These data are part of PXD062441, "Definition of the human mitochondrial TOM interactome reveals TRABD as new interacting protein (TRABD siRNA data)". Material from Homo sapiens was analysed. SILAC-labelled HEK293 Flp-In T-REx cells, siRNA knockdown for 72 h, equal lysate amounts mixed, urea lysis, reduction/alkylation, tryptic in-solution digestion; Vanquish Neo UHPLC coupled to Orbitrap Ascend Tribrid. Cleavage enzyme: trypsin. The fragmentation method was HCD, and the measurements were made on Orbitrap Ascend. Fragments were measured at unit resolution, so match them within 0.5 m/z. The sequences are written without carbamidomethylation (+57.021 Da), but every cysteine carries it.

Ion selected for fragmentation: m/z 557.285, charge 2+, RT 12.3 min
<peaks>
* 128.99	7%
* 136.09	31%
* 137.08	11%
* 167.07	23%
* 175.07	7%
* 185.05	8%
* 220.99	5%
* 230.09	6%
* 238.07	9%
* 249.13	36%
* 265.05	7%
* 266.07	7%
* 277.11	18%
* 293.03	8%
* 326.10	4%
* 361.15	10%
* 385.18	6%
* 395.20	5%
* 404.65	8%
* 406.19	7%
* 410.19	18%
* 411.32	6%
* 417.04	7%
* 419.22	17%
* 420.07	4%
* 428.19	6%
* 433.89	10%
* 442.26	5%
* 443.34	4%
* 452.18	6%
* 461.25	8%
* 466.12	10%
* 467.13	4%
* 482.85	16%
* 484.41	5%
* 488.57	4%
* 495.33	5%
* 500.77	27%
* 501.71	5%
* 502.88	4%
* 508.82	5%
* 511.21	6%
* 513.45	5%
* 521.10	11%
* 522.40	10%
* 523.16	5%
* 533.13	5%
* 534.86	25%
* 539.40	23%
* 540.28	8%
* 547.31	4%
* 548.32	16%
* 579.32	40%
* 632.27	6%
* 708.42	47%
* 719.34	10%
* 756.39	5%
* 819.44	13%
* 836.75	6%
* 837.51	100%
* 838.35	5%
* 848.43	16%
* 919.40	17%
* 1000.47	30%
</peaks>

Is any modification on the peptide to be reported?
Yes, namely a heavy SILAC label on K8 and a heavy SILAC label on R9.

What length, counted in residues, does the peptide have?
9 residues.

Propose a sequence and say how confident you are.
LYEEGSNK(+8)R(+10) (99%)

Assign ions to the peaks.
185.05: y1+ | 522.40: y4+ | 579.32: y5+ | 708.42: y6+ | 837.51: y7+ | 419.22: y7++ | 1000.47: y8+ | 500.77: y8++ | 277.11: b2+ | 406.19: b3+ | 167.07: y1-H2O+ | 819.44: y7-H2O+ | 410.19: y7-H2O++ | 249.13: a2+ | 548.32: p-H2O++ | 136.09: imm. Y | 838.35: y7+ isotope

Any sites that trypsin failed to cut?
Missed cleavages: none.